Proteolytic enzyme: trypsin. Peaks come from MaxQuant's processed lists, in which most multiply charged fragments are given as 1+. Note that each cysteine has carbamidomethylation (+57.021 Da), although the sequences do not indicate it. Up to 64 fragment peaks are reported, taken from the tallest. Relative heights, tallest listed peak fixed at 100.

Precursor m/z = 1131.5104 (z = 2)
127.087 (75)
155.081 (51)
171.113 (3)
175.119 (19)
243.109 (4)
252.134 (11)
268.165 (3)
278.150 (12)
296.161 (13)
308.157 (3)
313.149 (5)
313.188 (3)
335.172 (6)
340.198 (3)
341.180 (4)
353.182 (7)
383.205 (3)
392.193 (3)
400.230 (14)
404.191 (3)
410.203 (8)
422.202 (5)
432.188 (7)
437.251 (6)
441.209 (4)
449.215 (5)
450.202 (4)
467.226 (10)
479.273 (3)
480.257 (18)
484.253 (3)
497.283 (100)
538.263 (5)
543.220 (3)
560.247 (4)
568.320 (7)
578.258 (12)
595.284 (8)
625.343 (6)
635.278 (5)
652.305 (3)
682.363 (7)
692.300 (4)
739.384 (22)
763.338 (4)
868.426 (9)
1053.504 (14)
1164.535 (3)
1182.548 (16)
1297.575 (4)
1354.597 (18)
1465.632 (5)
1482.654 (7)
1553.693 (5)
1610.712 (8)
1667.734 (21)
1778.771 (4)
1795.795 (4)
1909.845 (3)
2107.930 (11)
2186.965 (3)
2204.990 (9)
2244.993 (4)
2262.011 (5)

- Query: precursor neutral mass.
  Computed: 2261.006 Da. Method: (m/z − 1.00728) × 2.

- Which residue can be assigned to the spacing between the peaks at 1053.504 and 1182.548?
  The step is 129.044; glutamate (E) has residue mass 129.043 and matches it.

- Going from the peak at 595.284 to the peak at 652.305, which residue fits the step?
  The distance between the peaks is 57.021, which fits the residue mass of glycine (G), 57.021.

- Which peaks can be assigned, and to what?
  y1 (175.119); y3 (400.230); y4 (497.283); y5 (568.320); y6 (625.343); y7 (682.363); y8 (739.384); y9 (868.426); y11 (1053.504); y12 (1182.548); y13 (1297.575); y14 (1354.597); y15 (1482.654); y16 (1553.693); y17 (1610.712); y18 (1667.734); y19 (1795.795); y20 (1909.845); y22 (2107.930); y23 (2204.990); b2 (155.081); b3 (252.134); b4 (353.182); b5 (467.226); b6 (595.284); b7 (652.305); y3-17 (383.205); y4-18 (479.273); y4-17 (480.257); y12-18 (1164.535); y15-17 (1465.632); y19-17 (1778.771); y23-18 (2186.965); b4-18 (335.172); b5-18 (449.215); b5-17 (450.202); b6-17 (578.258); b7-17 (635.278); b8-17 (692.300); b9-17 (763.338); a2 (127.087); prec (2262.011); internal NQ (243.109); internal PPT-18 (278.150); internal PPT (296.161); internal PTN (313.149); internal PPTN (410.203); internal PTNQ (441.209); internal PPTNQ (538.263)

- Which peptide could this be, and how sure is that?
  - GPPTNQGGAQGDEGQEGGGAPPQR - firm, 99%

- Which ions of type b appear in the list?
  b2, b3, b4, b5, b6 and b7.